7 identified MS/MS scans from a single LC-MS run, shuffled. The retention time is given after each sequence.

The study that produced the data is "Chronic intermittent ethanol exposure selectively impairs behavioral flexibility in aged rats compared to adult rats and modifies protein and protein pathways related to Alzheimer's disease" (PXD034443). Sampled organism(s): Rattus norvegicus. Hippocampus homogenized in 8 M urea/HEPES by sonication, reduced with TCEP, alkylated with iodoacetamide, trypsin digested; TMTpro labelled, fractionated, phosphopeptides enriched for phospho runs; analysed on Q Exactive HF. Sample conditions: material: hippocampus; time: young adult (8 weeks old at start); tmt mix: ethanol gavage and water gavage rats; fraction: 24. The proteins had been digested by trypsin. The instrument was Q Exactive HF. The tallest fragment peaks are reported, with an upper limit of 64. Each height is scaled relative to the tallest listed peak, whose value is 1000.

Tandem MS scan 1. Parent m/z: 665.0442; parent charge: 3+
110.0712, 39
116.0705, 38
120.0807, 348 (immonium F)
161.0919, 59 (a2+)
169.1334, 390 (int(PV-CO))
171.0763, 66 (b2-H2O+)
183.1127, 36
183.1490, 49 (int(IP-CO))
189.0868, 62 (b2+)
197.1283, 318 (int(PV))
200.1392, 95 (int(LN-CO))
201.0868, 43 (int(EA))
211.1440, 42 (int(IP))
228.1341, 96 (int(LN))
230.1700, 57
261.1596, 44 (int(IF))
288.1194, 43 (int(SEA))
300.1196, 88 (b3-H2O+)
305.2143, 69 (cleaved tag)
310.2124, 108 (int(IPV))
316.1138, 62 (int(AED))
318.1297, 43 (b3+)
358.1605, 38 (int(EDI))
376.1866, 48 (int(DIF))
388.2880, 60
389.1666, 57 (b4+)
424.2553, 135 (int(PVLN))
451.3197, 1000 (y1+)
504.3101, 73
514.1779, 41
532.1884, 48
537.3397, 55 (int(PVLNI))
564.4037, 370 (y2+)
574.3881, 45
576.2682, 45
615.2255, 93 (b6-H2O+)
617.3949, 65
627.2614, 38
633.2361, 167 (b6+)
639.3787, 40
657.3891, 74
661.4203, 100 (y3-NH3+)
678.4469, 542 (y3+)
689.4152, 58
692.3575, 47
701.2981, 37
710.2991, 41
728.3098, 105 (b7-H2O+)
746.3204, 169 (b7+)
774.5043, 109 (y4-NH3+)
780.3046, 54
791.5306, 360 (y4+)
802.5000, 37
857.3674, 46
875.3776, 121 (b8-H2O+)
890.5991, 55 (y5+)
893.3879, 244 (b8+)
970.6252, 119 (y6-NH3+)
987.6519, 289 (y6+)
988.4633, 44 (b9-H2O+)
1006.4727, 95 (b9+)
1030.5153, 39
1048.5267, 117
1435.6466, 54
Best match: TSEAEDIFIPVLNIK(tmtpro)
Assignment confidence: 99%
Recorded at 96.5 min

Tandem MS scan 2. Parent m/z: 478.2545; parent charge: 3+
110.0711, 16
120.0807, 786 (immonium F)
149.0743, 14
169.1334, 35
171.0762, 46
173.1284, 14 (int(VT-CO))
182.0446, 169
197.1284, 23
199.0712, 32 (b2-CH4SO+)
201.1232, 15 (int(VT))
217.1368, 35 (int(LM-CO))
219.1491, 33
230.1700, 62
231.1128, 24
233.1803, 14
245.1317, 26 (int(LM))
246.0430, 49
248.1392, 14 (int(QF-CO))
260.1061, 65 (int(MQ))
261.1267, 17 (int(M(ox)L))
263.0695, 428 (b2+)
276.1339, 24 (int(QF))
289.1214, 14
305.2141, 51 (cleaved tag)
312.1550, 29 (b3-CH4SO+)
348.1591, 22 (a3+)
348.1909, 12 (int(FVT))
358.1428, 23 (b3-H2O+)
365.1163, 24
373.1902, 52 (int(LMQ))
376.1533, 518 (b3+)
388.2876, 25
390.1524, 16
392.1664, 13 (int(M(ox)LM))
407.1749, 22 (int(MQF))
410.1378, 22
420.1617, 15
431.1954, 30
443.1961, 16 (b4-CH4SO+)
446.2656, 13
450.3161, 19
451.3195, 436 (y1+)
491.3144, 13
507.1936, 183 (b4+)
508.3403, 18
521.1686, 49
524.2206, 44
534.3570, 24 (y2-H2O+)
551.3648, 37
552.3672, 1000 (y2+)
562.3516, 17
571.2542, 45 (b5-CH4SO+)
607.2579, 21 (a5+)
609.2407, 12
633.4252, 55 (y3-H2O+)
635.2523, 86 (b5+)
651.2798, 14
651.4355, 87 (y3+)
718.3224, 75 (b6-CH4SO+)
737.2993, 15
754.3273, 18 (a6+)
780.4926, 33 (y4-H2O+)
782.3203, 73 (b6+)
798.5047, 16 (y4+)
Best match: DM(ox)LMQFVTK(tmtpro)
Assignment confidence: 99%
Recorded at 72.2 min

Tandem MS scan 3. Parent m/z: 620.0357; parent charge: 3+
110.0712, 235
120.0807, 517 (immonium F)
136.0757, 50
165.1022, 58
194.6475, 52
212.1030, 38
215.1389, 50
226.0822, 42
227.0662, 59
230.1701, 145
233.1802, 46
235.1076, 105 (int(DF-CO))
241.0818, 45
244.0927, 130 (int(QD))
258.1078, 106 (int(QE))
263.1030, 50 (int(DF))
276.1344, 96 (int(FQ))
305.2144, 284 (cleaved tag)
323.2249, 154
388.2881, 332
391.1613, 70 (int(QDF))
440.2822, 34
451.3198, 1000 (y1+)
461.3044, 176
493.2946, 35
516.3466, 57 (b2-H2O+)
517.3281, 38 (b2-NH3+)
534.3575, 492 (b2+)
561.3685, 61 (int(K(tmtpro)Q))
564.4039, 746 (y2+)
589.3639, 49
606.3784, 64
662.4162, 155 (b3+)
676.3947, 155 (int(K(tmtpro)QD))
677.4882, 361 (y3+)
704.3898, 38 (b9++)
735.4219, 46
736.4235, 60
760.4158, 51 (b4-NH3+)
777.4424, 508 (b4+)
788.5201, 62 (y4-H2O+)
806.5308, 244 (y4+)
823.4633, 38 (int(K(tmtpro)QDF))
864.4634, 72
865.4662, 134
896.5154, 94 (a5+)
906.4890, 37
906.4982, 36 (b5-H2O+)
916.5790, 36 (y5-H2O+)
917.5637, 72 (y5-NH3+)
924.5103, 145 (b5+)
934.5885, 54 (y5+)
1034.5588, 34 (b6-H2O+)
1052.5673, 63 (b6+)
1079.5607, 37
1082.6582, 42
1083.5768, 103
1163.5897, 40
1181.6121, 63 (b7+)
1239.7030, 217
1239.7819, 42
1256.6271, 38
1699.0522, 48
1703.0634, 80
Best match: TK(tmtpro)QDFQELIK(tmtpro)
Assignment confidence: 99%
Recorded at 54.9 min

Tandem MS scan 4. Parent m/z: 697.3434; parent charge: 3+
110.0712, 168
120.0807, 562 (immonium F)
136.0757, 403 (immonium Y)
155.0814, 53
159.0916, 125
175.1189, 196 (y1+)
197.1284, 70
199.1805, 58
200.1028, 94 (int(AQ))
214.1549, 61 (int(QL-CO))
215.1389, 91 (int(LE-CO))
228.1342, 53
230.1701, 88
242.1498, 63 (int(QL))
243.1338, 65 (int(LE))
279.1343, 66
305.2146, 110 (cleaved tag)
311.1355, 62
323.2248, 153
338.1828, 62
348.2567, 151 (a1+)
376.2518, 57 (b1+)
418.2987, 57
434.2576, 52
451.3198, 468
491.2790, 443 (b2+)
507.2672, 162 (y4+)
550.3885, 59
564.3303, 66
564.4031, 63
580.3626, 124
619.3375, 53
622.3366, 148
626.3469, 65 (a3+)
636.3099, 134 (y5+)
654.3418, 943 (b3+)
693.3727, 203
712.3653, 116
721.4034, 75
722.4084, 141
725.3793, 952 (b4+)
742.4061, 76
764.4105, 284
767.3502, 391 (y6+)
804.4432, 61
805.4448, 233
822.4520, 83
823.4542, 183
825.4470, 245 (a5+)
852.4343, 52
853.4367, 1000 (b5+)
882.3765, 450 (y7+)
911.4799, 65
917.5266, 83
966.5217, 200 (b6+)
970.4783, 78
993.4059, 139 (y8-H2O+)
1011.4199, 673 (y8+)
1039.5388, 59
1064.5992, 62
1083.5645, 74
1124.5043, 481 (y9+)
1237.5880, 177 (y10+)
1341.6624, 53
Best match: (tmtpro)-ADYAQLLEDMQ(deam)NAFR
Assignment confidence: 90%
Also possible: (tmtpro)-ADYAQLLEDMQN(deam)AFR (10%)
Recorded at 103.7 min

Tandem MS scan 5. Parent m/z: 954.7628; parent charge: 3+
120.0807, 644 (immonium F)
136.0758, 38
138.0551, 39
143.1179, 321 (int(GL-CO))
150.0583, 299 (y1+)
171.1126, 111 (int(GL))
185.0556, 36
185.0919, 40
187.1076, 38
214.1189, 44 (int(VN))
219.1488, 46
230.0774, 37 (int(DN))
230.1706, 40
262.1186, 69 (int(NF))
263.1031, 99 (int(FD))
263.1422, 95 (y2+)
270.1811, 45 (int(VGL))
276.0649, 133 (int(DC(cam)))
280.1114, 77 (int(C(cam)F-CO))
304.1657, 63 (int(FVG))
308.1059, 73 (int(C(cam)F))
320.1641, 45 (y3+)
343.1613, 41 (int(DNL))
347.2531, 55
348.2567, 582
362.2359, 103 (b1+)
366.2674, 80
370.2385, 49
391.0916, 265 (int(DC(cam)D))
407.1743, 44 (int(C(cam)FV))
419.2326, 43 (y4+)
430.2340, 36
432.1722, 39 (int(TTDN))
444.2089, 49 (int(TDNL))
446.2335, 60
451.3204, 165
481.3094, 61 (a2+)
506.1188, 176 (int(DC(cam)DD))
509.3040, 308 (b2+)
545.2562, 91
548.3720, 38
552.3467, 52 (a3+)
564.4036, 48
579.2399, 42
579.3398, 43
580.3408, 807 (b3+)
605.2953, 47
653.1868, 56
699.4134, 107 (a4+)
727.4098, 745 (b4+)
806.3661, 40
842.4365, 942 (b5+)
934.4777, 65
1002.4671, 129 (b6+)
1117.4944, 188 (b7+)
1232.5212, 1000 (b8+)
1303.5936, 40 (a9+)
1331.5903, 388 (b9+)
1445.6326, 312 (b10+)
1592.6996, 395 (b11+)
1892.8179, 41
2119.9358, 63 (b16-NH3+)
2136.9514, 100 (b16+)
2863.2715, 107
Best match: (tmtpro)-GFAFDC(cam)DDVNFTTDNLC(cam)FVGLM
Assignment confidence: 99%
Recorded at 111.3 min

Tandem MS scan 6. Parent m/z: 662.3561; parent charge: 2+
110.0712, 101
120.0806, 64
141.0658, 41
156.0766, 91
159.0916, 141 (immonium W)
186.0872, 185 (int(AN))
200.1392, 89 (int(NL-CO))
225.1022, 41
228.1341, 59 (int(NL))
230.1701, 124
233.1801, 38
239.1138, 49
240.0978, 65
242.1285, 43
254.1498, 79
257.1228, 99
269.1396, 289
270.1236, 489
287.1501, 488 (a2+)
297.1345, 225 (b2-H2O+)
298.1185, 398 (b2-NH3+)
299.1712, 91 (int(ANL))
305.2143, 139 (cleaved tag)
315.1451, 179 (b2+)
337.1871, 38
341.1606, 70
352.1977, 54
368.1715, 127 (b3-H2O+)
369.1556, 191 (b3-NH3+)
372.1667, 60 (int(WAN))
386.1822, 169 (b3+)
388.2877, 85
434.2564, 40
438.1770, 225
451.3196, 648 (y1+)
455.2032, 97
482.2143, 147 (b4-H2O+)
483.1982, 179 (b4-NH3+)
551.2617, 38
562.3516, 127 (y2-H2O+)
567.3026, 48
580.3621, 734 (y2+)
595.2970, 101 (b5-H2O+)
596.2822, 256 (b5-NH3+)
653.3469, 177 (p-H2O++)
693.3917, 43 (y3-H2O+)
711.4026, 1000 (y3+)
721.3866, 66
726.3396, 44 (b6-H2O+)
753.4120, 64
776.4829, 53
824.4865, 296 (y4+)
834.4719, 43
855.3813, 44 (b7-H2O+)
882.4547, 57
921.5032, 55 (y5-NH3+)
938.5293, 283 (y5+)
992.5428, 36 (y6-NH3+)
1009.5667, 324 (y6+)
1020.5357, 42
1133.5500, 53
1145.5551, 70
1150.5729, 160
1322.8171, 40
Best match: QWANLMEK(tmtpro)
Assignment confidence: 99%
Recorded at 58.3 min

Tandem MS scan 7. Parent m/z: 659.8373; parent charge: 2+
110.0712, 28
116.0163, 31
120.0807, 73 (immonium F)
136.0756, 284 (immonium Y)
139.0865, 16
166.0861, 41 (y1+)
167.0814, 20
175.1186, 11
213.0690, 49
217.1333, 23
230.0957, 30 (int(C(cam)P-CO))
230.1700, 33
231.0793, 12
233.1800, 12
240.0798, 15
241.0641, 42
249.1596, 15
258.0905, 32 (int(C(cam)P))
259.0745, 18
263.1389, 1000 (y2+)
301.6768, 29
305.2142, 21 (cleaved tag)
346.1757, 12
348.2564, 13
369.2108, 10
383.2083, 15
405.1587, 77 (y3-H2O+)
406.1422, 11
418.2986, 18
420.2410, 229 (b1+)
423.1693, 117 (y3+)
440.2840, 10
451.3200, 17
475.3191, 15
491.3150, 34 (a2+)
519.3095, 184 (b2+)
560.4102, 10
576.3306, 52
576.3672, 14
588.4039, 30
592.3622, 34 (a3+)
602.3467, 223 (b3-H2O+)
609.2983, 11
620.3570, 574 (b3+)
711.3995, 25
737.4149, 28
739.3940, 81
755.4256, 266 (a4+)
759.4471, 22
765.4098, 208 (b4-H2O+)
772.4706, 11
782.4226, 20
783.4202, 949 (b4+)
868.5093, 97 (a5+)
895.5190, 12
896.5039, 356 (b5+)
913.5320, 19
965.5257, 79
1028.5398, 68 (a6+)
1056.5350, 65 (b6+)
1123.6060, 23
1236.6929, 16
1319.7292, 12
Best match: (tmtpro)-DVTYIC(cam)PF
Assignment confidence: 99%
Recorded at 91.3 min